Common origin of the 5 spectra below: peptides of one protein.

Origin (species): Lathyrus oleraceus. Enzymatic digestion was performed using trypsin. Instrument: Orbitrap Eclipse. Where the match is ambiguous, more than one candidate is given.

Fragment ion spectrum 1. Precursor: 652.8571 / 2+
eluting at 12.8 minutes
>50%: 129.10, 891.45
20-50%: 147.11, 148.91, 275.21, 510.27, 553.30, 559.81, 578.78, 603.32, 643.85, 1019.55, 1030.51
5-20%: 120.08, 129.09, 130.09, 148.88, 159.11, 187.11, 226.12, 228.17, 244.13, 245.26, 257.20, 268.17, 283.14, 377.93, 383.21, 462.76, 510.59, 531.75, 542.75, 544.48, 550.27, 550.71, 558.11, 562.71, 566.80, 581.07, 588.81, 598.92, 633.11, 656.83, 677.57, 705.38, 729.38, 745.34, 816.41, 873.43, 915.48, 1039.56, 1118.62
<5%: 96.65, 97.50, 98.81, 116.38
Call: VSVKGEESVDKK
ID confidence: confident, 99%
Alternatives: none close
Peak assignments: y1-H2O 129.10, y1-NH3 130.09, y1 147.11, a2 159.11, b2 187.11, int(VK) 228.17, int(DK) 244.13, y2-H2O 257.20, b3-H2O 268.17, y2 275.21, y9++ 510.27, y10++ 559.81, y11++ 603.32, parent-H2O++ 643.85, y6 705.38, b7 729.38, b8 816.41, y8-H2O 873.43, y8 891.45, b9 915.48, y9 1019.55, b10 1030.51, y10 1118.62

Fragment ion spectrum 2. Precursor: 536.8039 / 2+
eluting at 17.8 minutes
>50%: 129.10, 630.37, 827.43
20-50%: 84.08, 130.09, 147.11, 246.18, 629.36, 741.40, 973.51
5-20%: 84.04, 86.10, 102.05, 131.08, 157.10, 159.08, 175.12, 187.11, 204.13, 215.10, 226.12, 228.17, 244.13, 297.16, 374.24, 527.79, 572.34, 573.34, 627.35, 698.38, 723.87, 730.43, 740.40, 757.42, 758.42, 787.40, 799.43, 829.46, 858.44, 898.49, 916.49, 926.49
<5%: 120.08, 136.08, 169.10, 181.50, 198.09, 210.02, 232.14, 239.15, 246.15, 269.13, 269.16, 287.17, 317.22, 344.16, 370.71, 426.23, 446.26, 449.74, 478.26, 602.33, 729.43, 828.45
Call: VRELEAEVK
ID confidence: confident, 98%
Alternatives: none close
Peak assignments: Imm-E-H2O 84.04, Imm-K-NH3 84.08, Imm-L/I 86.10, Imm-E 102.05, y1-H2O 129.10, y1-NH3 130.09, y1 147.11, y2-H2O 228.17, b2-NH3 239.15, y2 246.18, y4 446.26, y8-H2O++ 478.26, b5 627.35, b6 698.38, a7 799.43, b7 827.43, b8 926.49

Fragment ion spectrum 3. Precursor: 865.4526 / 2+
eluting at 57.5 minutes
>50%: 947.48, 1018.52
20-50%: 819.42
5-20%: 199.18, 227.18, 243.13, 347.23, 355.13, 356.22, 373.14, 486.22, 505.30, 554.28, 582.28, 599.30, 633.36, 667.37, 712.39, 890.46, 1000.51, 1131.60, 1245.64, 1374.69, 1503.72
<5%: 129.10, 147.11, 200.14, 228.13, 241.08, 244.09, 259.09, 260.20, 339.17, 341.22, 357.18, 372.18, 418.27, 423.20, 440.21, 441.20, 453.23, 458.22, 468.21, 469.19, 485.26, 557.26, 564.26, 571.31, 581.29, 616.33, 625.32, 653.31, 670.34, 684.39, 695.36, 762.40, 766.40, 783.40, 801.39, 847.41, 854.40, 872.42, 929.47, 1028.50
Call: ILEENIAGAGEQSASLK
ID confidence: confident, 99%
Alternatives: none close
Peak assignments: y1-H2O 129.10, y1 147.11, a2 199.18, int(NI-CO) 200.14, b2 227.18, int(NI) 228.13, int(EE-H2O) 241.08, int(LE) 243.13, int(EN) 244.09, int(EE) 259.09, y2 260.20, int(ENI-H2O) 339.17, y3 347.23, int(EEN-H2O) 355.13, b3 356.22, int(ENI) 357.18, int(LEE) 372.18, int(EEN) 373.14, y4 418.27, b4 485.26, int(LEEN) 486.22, y5 505.30, a5 571.31, b5-H2O 581.29, b5-NH3 582.28, b5 599.30, y6-NH3 616.33, y6 633.36, a6 684.39, b6-NH3 695.36, b6 712.39, y7 762.40, b7-NH3 766.40, y8 819.42, y9 890.46, y10-H2O 929.47, y10 947.48, y11-H2O 1000.51, y11 1018.52, y12 1131.60, y13 1245.64, y14 1374.69, y15 1503.72

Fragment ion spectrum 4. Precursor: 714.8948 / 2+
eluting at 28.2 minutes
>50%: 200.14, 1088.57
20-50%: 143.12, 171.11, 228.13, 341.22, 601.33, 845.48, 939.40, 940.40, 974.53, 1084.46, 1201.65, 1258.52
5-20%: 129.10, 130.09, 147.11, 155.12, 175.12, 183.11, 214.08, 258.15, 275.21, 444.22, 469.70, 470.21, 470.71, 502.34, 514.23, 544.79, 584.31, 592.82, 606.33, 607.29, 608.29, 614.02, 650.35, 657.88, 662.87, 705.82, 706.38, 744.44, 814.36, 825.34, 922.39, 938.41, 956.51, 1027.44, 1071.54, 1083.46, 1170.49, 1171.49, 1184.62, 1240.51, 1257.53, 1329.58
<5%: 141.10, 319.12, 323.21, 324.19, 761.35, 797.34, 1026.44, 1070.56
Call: NLLNETNQNLKK
ID confidence: confident, 99%
Alternatives: none close
Peak assignments: y1-H2O 129.10, y1-NH3 130.09, y1 147.11, a2 200.14, b2 228.13, y2 275.21, b3-H2O 323.21, b3-NH3 324.19, b3 341.22, y4 502.34, y9++ 544.79, b5 584.31, y10-NH3++ 592.82, y10++ 601.33, y11++ 657.88, parent-NH3++ 706.38, y6 744.44, y7 845.48, y8-H2O 956.51, y8 974.53, y9-H2O 1070.56, y9-NH3 1071.54, y9 1088.57, y10-NH3 1184.62, y10 1201.65

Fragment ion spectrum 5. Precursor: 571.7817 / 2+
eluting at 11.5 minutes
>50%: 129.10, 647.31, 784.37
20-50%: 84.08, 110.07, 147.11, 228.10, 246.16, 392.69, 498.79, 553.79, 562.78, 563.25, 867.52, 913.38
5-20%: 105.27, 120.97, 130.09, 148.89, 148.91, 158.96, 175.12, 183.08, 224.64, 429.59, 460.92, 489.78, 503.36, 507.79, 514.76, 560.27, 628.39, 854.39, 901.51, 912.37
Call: SSAIHSANEAR
ID confidence: confident, 99%
Alternatives: none close
Peak assignments: Imm-H 110.07, y1 175.12, b3-H2O 228.10, y2 246.16, y7++ 392.69, y5 560.27, parent-H2O++ 562.78, y6 647.31, y7 784.37

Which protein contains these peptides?
Uncharacterized protein (KIW84_074098, A0A9D4VSV0, Pisum sativum).

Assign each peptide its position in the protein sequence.
VRELEAEVK (90-98), ILEENIAGAGEQSASLK (827-843), SSAIHSANEAR (933-943), NLLNETNQNLKK (1103-1114), VSVKGEESVDKK (1277-1288).

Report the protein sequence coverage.
61 of 1360 residues covered (4%).